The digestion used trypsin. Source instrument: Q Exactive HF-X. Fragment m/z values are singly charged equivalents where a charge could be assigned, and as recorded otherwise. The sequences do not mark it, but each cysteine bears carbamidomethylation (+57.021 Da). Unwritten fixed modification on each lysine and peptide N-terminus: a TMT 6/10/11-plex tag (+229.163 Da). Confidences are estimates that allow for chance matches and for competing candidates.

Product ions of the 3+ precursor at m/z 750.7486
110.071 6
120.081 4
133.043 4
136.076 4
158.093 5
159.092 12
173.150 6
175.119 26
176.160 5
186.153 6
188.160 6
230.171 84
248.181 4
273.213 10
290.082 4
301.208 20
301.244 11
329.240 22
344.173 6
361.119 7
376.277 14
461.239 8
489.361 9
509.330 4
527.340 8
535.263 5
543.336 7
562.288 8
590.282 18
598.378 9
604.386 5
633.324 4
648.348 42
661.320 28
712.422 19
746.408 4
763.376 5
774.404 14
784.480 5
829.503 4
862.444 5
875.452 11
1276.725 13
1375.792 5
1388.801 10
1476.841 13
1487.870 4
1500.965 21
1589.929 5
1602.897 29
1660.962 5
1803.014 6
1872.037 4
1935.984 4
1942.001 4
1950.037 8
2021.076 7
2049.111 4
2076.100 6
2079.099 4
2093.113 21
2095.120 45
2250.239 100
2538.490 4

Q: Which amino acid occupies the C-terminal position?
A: Arginine [R].

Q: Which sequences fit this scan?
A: ACEAITVGKVDLSSWR (prob. 99%)

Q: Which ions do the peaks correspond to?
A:
ion	m/z
y1	175.119
y4	535.263
y5	648.348
y6	763.376
y7	862.444
y9	1276.725
y10	1375.792
y11	1476.841
y12	1589.929
y13	1660.962
y15	1950.037
b1	301.208
b2	461.239
b3	590.282
b4	661.320
b5	774.404
b6	875.452
b9	1388.801
b10	1487.870
b11	1602.897
b13	1803.014
y1-17	158.093
y2-17	344.173
b14-18	1872.037
a1	273.213
a3	562.288
a4	633.324
a5	746.408
precursor	2250.239
internal CE	290.082
internal CEA	361.119
C(cam) immonium	133.043
W immonium	159.092
tag ion	230.171

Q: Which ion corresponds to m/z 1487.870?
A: At m/z 1487.870 the ion is b10, which denotes the first 10 residues (ACEAITVGKV), charge 1+.

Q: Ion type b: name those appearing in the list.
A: b1, b2, b3, b4, b5, b6, b9, b10, b11 and b13.